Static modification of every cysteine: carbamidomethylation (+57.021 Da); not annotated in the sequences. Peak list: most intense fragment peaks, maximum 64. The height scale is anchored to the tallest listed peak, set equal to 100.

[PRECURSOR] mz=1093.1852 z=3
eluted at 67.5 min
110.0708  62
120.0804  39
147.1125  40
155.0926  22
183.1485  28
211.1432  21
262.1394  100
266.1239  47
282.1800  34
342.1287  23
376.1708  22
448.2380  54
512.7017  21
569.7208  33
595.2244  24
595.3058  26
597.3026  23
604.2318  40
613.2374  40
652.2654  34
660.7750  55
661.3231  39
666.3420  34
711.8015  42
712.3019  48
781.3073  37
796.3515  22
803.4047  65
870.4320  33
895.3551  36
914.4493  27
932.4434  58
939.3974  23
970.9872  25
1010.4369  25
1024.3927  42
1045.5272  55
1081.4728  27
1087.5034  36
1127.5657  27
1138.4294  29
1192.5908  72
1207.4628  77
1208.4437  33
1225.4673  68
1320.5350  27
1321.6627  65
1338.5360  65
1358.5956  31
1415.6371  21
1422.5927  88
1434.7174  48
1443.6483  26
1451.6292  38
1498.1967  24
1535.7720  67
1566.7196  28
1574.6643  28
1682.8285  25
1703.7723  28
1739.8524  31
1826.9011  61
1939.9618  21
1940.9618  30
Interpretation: HQQEEENEGGSILSGFTLEFLEHAFSVDK
Estimated probability: 90%
Other contenders: none close
Mods: none | Molecular formula: C144H213N37O51 | Calculated monoisotopic mass: 3276.5211 Da | Precursor error: +3.9 ppm | Intensity explained: 72% | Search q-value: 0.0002 | Source protein: Glycinin G1 (GY1, P04776) | Location: 209-237 | Observed mass: 3276.534 Da
Fragment annotation:
* 110.07 = immonium H
* 120.08 = immonium F
* 147.11 = y1+
* 262.14 = y2+
* 266.12 = b2+
* 376.17 = b3-H2O+
* 448.24 = y4+
* 512.70 = b8++
* 569.72 = b10++
* 595.31 = y5+
* 604.23 = b11-H2O++
* 613.24 = b11++
* 652.27 = b5+
* 660.78 = b12-H2O++
* 661.32 = y11++
* 666.34 = y6+
* 781.31 = b6+
* 803.40 = y7+
* 870.43 = y15++
* 895.36 = b7+
* 932.44 = y8+
* 1024.39 = b8+
* 1045.53 = y9+
* 1087.50 = prec-NH3+++
* 1127.57 = y21++
* 1138.43 = b10+
* 1192.59 = y10+
* 1207.46 = b11-H2O+
* 1208.44 = b11-NH3+
* 1225.47 = b11+
* 1320.54 = b12-H2O+
* 1338.54 = b12+
* 1415.64 = b25++
* 1434.72 = y12+
* 1451.63 = b13+
* 1498.20 = y27-NH3++
* 1535.77 = y13+
* 1682.83 = y14+
* 1739.85 = y15+
* 1826.90 = y16+
* 1939.96 = y17+
* 1940.96 = y17+ isotope

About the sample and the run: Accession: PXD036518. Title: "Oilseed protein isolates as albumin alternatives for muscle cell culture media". The digestion used trypsin. MS/MS on Orbitrap Exploris 480, fragmentation by HCD.